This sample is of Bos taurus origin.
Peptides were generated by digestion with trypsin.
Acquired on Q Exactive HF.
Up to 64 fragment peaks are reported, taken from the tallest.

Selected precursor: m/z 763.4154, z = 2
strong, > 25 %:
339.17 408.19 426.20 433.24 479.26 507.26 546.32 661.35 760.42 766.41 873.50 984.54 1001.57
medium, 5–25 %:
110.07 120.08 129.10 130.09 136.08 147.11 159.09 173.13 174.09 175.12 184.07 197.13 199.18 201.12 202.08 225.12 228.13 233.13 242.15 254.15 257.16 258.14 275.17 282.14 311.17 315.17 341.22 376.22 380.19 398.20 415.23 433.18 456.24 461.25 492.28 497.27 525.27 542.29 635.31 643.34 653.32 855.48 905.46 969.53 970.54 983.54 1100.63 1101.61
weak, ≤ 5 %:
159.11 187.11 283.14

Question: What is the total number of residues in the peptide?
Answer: Number of residues: 15.

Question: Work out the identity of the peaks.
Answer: 129.10 [y1-H2O]; 130.09 [y1-NH3]; 147.11 [y1]; 159.11 [int. SV-CO]; 184.07 [int. GGS-H2O]; 187.11 [int. SV]; 197.13 [a2]; 202.08 [int. GGS]; 225.12 [b2]; 228.13 [int. VQ]; 242.15 [int. QL]; 254.15 [a3]; 257.16 [y2-H2O]; 258.14 [y2-NH3]; 275.17 [y2]; 282.14 [b3]; 311.17 [a4]; 315.17 [int. SVQ]; 339.17 [b4]; 341.22 [int. VQL]; 376.22 [y3]; 398.20 [a5]; 408.19 [b5-H2O]; 415.23 [y4-H2O]; 426.20 [b5]; 433.24 [y4]; 456.24 [int. QLVD]; 492.28 [y9-H2O^2]; 497.27 [a6]; 507.26 [b6-H2O]; 525.27 [b6]; 546.32 [y5]; 635.31 [b7-H2O]; 643.34 [y6-H2O]; 653.32 [b7]; 661.35 [y6]; 760.42 [y7]; 766.41 [b8]; 873.50 [y8]; 984.54 [y9-NH3]; 1001.57 [y9]; 1100.63 [y10]

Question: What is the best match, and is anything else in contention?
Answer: (-17.03)-QLGGSVQLVDIGTQK (99%)

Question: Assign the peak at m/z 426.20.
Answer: The ion at m/z 426.20 is b5, corresponding to the first 5 residues (QLGGS), charge 1+.